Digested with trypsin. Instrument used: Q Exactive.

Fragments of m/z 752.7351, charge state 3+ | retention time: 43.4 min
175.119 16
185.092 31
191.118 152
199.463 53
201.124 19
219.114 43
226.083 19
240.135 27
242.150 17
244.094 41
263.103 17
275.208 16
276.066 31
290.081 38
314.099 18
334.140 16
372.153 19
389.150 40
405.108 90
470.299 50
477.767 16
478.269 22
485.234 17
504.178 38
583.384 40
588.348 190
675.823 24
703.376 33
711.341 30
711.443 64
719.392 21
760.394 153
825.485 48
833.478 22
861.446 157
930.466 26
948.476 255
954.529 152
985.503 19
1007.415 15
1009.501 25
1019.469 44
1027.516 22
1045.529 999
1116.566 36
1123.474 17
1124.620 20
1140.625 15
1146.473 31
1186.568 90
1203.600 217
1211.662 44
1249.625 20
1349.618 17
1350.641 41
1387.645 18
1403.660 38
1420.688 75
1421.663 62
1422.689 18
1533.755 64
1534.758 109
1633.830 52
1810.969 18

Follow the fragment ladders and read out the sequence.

The precursor appears at m/z 752.7351 with charge 3+; its neutral mass is 2255.183 Da.

y ladder from the C-terminus, baseline water + proton = 19.018:
y1 175.119: +156.101 = R
y? 588.348: +413.229 = residues left unassigned
y? 703.376: +115.028 = D
y? 760.394: +57.018 = G
y? 861.446: +101.052 = T
y? 948.476: +87.030 = S
y? 1045.529: +97.053 = P
y? 1116.566: +71.037 = A
y? 1203.600: +87.034 = S
Going from the last y ion to the whole peptide (MH+): 1052.59 = residues left unassigned

The b series is read from the N-terminus and starts from a proton (1.007):
b? 470.299: +469.292 = residues left unassigned
b? 583.384: +113.085 = L/I
b? 711.443: +128.059 = Q
b? 825.485: +114.042 = N
b? 954.529: +129.044 = E
b? 1140.625: +186.096 = a mass that would fit W, or S + V
b? 1211.662: +71.037 = A

b 954.529 plus y 1203.600 differs from the neutral mass plus two protons by 99.07 = V

Combined: <469.292>LQNEVSAPSTGD<413.229>R. These steps give only the mass of each gap. L is written for L/I.

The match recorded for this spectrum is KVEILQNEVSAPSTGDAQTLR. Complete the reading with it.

469.292 = KVEI (calculated 469.290)
413.229 = AQTL (calculated 413.227)
Its calculated mass is 2255.176 Da, and the precursor gives 2255.183.

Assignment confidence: 99%
Peak labels: 175.119 y1 | 185.092 PS internal | 226.083 NE-H2O internal | 242.150 LQ internal | 244.094 NE internal | 372.153 QNE internal | 470.299 b4 | 477.767 b8++ | 485.234 LQNE internal | 583.384 b5 | 588.348 y5 | 703.376 y6 | 711.443 b6 | 760.394 y7 | 825.485 b7 | 861.446 y8 | 930.466 y9-H2O | 948.476 y9 | 954.529 b8 | 1027.516 y10-H2O | 1045.529 y10 | 1116.566 y11 | 1140.625 b10 | 1186.568 y12-NH3 | 1203.600 y12 | 1211.662 b11